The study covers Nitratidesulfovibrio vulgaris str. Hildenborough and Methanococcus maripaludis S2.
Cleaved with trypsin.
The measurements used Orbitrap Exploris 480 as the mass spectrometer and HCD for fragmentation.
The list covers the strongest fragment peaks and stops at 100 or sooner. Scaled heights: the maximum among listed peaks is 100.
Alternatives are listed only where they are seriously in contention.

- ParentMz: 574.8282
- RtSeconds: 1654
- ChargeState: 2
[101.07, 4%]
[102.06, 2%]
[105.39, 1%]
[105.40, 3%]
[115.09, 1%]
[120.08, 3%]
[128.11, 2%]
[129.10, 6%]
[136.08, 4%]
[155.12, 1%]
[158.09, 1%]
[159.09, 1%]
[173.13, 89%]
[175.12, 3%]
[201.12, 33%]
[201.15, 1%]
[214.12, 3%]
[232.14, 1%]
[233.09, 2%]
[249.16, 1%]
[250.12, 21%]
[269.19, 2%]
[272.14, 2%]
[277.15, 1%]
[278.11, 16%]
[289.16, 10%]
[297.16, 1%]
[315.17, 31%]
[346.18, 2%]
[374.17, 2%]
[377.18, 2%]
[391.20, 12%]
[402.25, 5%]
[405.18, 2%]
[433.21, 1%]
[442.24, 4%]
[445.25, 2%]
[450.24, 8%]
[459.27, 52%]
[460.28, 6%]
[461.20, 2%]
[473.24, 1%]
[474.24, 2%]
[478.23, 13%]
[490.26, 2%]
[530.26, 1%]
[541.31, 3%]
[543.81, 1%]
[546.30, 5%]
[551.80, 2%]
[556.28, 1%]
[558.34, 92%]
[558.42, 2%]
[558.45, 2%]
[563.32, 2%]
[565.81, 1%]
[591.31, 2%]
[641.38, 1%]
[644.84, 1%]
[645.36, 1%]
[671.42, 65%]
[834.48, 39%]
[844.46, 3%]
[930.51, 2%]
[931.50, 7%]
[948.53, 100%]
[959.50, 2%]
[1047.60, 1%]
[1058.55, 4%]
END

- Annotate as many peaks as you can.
  y1 +R 175.12, y2 +G 232.14, y3 +G 289.16, y4 +L 402.25, y5 +G 459.27, y6 +V 558.34, y7 +I 671.42, y8 +Y 834.48, y9 +N 948.53, y10 +V 1047.60, b2 +TV 201.12, b3 +N 315.17, b4 +Y 478.23, b5 +I 591.31, y1-NH3 158.09, y3-NH3 272.14, y5-NH3 442.24, y6-NH3 541.31, y9-NH3 931.50, b3-H2O 297.16, b4-NH3 461.20, a2 173.13, a4 450.24, a5 563.32, int(VN) 214.12, int(YI-CO) 249.16, int(NY-CO) 250.12, int(YI) 277.15, int(NY) 278.11, int(VNY) 377.18, int(NYI) 391.20, imm(Y) 136.08

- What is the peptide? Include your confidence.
  TVNYIVGLGGR
Assignment confidence: 99%